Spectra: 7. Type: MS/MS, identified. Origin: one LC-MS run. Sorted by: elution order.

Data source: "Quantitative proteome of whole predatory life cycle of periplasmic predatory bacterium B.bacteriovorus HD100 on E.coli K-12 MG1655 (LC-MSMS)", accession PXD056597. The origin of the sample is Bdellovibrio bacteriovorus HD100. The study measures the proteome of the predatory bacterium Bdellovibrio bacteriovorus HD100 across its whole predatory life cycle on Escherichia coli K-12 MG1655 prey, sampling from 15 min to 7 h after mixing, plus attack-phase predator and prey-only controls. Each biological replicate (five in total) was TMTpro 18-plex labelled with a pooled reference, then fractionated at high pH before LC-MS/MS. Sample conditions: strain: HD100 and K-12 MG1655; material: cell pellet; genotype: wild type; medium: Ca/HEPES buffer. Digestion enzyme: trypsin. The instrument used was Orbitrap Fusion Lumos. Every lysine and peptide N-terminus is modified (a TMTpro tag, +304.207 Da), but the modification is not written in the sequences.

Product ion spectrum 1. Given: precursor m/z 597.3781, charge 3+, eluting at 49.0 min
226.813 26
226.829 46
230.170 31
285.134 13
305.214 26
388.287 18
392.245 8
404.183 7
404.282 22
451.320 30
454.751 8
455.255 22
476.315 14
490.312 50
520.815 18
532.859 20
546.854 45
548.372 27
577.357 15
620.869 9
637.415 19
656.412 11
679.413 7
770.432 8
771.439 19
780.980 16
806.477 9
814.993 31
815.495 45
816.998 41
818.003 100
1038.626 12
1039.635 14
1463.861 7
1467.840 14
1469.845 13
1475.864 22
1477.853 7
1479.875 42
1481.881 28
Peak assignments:
- 451.320: y1 +K
- 637.415: y3 +SV
- 392.245: b1 +S
- 520.815: b4^2 +SKE
- 577.357: b5^2 +I
- 620.869: b6^2 +S
- 305.214: whole tag
Proposed sequence: SSKEISVK (strong, 90%)
Bond coverage: 5 of 7

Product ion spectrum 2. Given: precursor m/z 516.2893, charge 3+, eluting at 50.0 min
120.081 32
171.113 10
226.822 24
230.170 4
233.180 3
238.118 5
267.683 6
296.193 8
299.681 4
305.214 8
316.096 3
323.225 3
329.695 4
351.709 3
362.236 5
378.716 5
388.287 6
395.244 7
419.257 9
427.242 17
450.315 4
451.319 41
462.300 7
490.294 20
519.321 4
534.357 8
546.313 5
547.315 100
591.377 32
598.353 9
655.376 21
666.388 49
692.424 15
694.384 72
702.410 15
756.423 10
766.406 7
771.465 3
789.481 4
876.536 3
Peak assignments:
- 451.319: y1 +K
- 598.353: y2 +M(ox)
- 299.681: y2^2
- 655.376: y3 +G
- 756.423: y4 +T
- 378.716: y4^2
- 427.242: y5^2 +P
- 362.236: b1 +G
- 419.257: b2 +G
- 490.294: b3 +A
- 547.315: b4 +G
- 694.384: b5 +F
- 534.357: y2-CH4SO
- 267.683: y2-CH4SO^2
- 591.377: y3-CH4SO
- 692.424: y4-CH4SO
- 789.481: y5-CH4SO
- 395.244: y5-CH4SO^2
- 462.300: a3
- 519.321: a4
- 666.388: a5
- 120.081: imm F
- 305.214: whole tag
Proposed sequence: GGAGFPTGM(ox)K (very strong, 99%)
Bond coverage: 9 of 9

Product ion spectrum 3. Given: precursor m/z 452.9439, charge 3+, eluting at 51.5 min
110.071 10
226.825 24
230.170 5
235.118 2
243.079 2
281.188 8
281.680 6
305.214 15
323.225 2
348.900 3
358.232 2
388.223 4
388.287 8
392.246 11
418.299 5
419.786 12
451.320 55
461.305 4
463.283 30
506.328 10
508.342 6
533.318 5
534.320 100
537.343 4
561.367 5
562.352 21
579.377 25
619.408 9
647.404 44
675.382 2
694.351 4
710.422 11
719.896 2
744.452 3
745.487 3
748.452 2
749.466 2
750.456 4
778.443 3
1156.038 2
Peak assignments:
- 451.320: y1 +K
- 579.377: y2 +Q
- 710.422: y3 +M
- 392.246: b1 +S
- 463.283: b2 +A
- 534.320: b3 +A
- 647.404: b4 +I
- 778.443: b5 +M
- 561.367: y2-H2O
- 562.352: y2-NH3
- 281.680: y2-NH3^2
- 506.328: a3
- 619.408: a4
- 305.214: whole tag
Proposed sequence: SAAIMQK (very strong, 99%)
Bond coverage: 6 of 6

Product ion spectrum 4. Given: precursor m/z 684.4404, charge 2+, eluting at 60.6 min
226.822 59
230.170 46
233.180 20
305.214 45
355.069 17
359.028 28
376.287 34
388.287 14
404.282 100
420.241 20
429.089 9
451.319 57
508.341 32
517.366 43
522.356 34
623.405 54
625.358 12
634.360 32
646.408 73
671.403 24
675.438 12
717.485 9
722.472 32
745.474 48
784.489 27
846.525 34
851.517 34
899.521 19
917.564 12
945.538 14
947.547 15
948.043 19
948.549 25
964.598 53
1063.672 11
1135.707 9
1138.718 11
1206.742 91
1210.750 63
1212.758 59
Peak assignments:
- 451.319: y1 +K
- 522.356: y2 +A
- 623.405: y3 +T
- 722.472: y4 +V
- 851.517: y5 +E
- 964.598: y6 +I
- 404.282: b1 +V
- 517.366: b2 +I
- 646.408: b3 +E
- 745.474: b4 +V
- 846.525: b5 +T
- 917.564: b6 +A
- 376.287: a1
- 717.485: a4
- 675.438: precursor-H2O^2
- 305.214: whole tag
Proposed sequence: VIEVTAK (very strong, 99%)
Bond coverage: 6 of 6

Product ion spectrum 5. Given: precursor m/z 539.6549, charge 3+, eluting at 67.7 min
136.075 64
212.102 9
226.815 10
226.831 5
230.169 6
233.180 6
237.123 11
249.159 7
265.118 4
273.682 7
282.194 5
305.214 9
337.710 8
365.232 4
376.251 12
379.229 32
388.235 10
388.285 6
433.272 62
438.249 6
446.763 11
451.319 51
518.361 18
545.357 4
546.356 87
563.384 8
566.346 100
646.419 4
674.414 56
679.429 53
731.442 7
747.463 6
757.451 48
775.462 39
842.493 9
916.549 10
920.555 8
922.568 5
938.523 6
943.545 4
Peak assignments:
- 451.319: y1 +K
- 566.346: y2 +D
- 679.429: y3 +L
- 842.493: y4 +Y
- 943.545: y5 +T
- 376.251: b1 +A
- 433.272: b2 +G
- 546.356: b3 +L
- 674.414: b4 +Q
- 775.462: b5 +T
- 938.523: b6 +Y
- 757.451: b5-H2O
- 518.361: a3
- 646.419: a4
- 747.463: a5
- 237.123: internal-TY-CO
- 265.118: internal-TY
- 136.075: imm Y
- 305.214: whole tag
Proposed sequence: AGLQTYLDK (very strong, 99%)
Bond coverage: 8 of 8

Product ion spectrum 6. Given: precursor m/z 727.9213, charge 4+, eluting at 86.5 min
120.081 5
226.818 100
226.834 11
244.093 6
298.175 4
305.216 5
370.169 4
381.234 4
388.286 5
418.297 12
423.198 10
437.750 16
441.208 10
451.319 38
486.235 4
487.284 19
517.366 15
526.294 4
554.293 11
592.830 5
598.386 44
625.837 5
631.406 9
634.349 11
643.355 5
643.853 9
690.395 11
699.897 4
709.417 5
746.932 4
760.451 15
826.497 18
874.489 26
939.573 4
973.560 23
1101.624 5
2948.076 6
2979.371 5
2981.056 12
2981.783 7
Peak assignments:
- 451.319: y1 +K
- 598.386: y2 +F
- 826.497: y4 +VE
- 939.573: y5 +I
- 690.395: y11^2
- 746.932: y12^2 +I
- 418.297: b1 +L
- 517.366: b2 +V
- 631.406: b3 +N
- 760.451: b4 +E
- 874.489: b5 +N
- 973.560: b6 +V
- 1101.624: b7 +Q
- 709.417: y3-H2O
- 244.093: internal-NE
- 370.169: internal-PAGGS
- 441.208: internal-PAGGSA
- 120.081: imm F
- 305.216: whole tag
Proposed sequence: LVNENVQTTLIPAGGSAIVEFK (very strong, 99%)
Bond coverage: 13 of 21

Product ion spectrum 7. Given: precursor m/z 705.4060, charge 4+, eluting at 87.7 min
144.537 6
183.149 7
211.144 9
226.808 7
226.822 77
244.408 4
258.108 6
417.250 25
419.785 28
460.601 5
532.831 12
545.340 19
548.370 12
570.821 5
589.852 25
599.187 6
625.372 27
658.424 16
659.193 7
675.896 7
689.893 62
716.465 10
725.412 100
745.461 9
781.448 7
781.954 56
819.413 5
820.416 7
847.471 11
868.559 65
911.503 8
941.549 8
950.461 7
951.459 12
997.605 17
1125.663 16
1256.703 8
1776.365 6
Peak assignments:
- 545.340: y5
- 658.424: y6 +I
- 868.559: y8 +PL
- 997.605: y9 +E
- 1125.663: y10 +Q
- 1256.703: y11 +M
- 419.785: b2^2 +TK
- 532.831: b4^2 +PE
- 589.852: b5^2 +N
- 625.372: b6^2 +A
- 689.893: b7^2 +E
- 725.412: b8^2 +A
- 781.954: b9^2 +L
- 847.471: b10^2 +M
- 911.503: b11^2 +Q
- 183.149: internal-PL-CO
- 211.144: internal-PL
- 258.108: internal-QE
Proposed sequence: TKPENAEALMQEPLIAVLSR (very strong, 99%)
Bond coverage: 12 of 19